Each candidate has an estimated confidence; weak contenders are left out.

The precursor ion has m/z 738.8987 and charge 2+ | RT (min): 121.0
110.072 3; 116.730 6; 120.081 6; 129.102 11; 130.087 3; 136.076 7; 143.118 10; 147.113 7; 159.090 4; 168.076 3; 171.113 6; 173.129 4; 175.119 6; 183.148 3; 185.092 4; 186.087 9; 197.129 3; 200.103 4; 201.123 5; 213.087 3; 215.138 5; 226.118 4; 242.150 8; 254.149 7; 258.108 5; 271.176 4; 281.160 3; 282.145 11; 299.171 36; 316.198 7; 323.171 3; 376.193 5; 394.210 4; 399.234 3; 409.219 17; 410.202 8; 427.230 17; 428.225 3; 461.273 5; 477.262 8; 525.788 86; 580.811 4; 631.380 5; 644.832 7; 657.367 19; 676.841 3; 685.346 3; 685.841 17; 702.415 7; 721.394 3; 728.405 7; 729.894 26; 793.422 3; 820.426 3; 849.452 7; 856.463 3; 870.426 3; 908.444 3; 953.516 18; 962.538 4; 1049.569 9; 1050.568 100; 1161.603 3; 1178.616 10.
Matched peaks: {"143.118": "internal GL-CO", "168.076": "b2-H2O", "171.113": "internal GL", "175.119": "y1", "186.087": "b2", "200.103": "internal QA", "226.118": "internal QP", "242.150": "internal LQ", "271.176": "a3", "281.160": "b3-H2O", "282.145": "b3-NH3", "299.171": "b3", "323.171": "internal QPP", "376.193": "y4", "394.210": "internal PPQA", "399.234": "a4", "409.219": "b4-H2O", "410.202": "b4-NH3", "427.230": "b4", "477.262": "y10²⁺", "525.788": "y11²⁺", "580.811": "y12-H2O²⁺", "657.367": "y7", "728.405": "y8", "729.894": "precursor-H2O²⁺", "820.426": "b8", "856.463": "y9", "953.516": "y10", "1050.568": "y11", "1161.603": "y12-NH3", "1178.616": "y12"}
Peptide candidates: {"QGLQPPQAPALGSGR": "very strong"}
Mods: none
Monoisotopic mass: 1475.7845 Da
Mass error: -1.1 ppm
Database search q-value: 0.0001
Precursor neutral mass: 1475.783 Da
Order not shown by the fragments: Q1-G2, P9-L11, G12-G14

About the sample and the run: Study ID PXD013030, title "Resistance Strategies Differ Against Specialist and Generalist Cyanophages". Enzyme used for proteolysis: trypsin. How were the spectra acquired? On Q Exactive, using HCD.